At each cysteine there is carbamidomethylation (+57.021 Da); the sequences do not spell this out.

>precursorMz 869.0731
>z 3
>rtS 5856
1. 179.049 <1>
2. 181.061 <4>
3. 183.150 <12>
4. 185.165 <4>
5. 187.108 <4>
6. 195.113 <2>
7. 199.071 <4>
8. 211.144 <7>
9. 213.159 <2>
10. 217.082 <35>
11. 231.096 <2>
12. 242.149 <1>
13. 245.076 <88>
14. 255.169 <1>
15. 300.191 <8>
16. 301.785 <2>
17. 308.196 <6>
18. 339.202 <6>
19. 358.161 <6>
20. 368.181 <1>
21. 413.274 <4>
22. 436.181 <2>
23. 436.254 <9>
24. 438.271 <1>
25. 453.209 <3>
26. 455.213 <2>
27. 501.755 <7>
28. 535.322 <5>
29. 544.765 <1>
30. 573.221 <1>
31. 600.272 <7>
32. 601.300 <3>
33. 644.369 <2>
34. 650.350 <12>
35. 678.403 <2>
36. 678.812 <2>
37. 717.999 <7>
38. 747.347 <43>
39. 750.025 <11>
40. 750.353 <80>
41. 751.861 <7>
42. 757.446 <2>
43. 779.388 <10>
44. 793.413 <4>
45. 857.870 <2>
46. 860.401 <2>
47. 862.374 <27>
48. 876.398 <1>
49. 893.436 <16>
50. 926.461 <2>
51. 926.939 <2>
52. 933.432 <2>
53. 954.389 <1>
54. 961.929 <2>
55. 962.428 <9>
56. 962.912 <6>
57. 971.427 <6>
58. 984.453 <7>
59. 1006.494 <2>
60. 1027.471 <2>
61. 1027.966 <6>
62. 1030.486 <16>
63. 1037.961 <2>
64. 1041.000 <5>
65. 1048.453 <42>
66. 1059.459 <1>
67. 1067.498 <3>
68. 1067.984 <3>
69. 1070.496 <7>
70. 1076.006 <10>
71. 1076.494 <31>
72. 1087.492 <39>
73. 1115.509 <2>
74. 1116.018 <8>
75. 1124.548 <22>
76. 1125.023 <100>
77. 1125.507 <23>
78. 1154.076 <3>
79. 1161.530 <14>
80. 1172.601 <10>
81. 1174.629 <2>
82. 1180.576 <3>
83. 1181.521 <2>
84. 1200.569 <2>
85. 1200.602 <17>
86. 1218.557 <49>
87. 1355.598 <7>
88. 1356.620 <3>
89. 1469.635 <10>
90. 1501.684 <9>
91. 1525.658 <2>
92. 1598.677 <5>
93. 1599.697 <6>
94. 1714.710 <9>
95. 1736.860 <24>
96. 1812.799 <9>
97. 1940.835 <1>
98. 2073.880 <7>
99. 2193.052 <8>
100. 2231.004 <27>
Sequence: DELPPIQVDENHGLWDFFYDR (0.99)
Modified residues: none | Theoretical neutral mass: 2604.1921 Da | From protein: Large ribosomal subunit protein uL29m (SMACR_01702, A0A8S9A6V5) | Neutral mass: 2604.197 Da
Peak assignments: 183.150 LP-CO internal; 195.113 PP internal; 211.144 LP internal; 217.082 a2; 242.149 IQ internal; 245.076 b2; 308.196 LPP internal; 339.202 PIQ internal; 358.161 b3; 436.181 y3-NH3; 436.254 PPIQ internal; 438.271 PIQV internal; 453.209 y3; 455.213 b4; 535.322 PPIQV internal; 600.272 y4; 650.350 PPIQVD internal; 747.347 y5; 750.025 y18+++; 779.388 b14++; 793.413 b7; 862.374 y6; 961.929 y15-H2O++; 962.428 y15-NH3++; 1027.471 y16++; 1048.453 y7; 1067.498 y17-NH3++; 1067.984 b18-H2O++; 1076.006 y17++; 1115.509 y18-H2O++; 1116.018 y18-NH3++; 1124.548 y18++; 1161.530 y8; 1200.569 y9-H2O; 1218.557 y9; 1355.598 y10; 1469.635 y11; 1598.677 y12; 1812.799 y14; 1940.835 y15; 2231.004 y18-NH3

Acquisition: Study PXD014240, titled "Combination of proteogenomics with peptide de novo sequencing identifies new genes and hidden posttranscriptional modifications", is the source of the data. The sample analysed here came from Sordaria macrospora. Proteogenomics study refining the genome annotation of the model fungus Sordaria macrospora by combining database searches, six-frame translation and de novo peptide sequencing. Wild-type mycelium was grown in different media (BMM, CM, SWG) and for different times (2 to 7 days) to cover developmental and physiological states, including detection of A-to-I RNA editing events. Recorded for this sample: strain: R19027 (wild type); genotype: wild type; genome: PRJNA391581; material: mycelium; time: 7 days; medium: BMM liquid medium; method: trypsin digestion, pH 8. Proteolytic enzyme: trypsin.